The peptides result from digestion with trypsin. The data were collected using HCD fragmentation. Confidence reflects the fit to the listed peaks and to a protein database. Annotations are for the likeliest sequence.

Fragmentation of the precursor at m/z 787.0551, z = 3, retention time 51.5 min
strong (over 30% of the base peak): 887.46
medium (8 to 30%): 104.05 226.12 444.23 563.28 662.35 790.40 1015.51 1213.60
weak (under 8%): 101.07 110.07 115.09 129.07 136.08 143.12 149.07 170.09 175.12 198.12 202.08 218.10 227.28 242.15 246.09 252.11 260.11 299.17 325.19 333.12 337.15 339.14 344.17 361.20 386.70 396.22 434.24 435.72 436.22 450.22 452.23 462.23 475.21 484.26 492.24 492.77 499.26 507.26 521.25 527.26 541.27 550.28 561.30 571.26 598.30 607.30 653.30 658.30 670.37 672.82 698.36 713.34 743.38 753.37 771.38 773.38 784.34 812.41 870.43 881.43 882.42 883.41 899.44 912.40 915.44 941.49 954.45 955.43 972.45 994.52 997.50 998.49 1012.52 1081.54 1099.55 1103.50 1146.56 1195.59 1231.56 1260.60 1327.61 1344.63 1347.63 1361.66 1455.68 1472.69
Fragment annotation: 101.07 is a2 | 104.05 is imm M | 110.07 is imm H | 129.07 is b2 | 136.08 is imm Y | 175.12 is y1 | 198.12 is internal QP-CO | 202.08 is internal NS | 218.10 is internal NM-CO | 226.12 is internal QP | 242.15 is b3 | 246.09 is internal NM | 252.11 is internal HN | 260.11 is internal MQ | 299.17 is b4 | 325.19 is internal PQV | 333.12 is internal SNM | 339.14 is internal HNS | 344.17 is y2-NH3 | 361.20 is y2 | 396.22 is internal PQVA | 434.24 is a5 | 435.72 is y7-NH3²⁺ | 436.22 is y7-NH3²⁺ iso1 | 444.23 is y7²⁺ | 450.22 is b9²⁺ | 452.23 is internal HNSL | 462.23 is b5 | 475.21 is y3-NH3 | 492.24 is y3 | 527.26 is internal PQVAM | 541.27 is b11-H2O²⁺ | 550.28 is b11²⁺ | 561.30 is b6 | 563.28 is y4 | 598.30 is b12-H2O²⁺ | 607.30 is b12²⁺ | 662.35 is y5 | 670.37 is a7 | 672.82 is b13²⁺ | 698.36 is b7 | 713.34 is internal PQVAMW | 773.38 is y6-NH3 | 790.40 is y6 | 812.41 is b8 | 870.43 is y7-NH3 | 881.43 is b9-H2O | 887.46 is y7 | 899.44 is b9 | 998.49 is y8-NH3 | 1012.52 is b10 | 1015.51 is y8 | 1081.54 is b11-H2O | 1099.55 is b11 | 1146.56 is y9 | 1195.59 is b12-H2O | 1213.60 is b12 | 1260.60 is y10 | 1327.61 is b13-NH3 | 1344.63 is b13 | 1347.63 is y11 | 1472.69 is b14
Possible peptides:
1. AGLGYVHNSLSNMQPQVAMWR (high)
Formula: C103H159N31O29S2
Calculated mass: 2358.1361 Da
Share of listed intensity explained: 86%
Backbone bonds with an ion: 19 of 20
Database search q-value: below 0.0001